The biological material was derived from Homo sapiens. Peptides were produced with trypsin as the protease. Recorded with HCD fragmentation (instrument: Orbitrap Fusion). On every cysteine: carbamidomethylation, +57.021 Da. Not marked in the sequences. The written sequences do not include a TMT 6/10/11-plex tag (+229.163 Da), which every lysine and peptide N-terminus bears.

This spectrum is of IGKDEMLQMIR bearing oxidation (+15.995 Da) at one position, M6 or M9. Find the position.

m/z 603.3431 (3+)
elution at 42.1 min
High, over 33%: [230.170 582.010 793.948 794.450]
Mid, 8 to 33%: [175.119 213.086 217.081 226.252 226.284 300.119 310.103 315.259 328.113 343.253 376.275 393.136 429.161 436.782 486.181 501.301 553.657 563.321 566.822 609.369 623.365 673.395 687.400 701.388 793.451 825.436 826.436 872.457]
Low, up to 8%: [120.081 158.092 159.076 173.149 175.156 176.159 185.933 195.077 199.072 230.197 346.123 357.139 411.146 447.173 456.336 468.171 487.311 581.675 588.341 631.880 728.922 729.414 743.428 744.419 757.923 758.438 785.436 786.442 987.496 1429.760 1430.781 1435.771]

M9 carries the modification: IGKDEMLQM(+15.99)IR. When tested against b6++ at 566.822, b7++ at 623.365 and b8++ at 687.400, the placement at M9 holds and the placement at M6 does not.

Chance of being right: 0.98
Ion assignments: precursor-CH4SO+++ 582.010, cleaved tag 230.170, y1 175.119, b6++ 566.822, b8++ 687.400, b5++ 501.301, b7++ 623.365, b4++ 436.782, a1 315.259, b1 343.253, y7-CH4SO 872.457, y1-NH3 158.092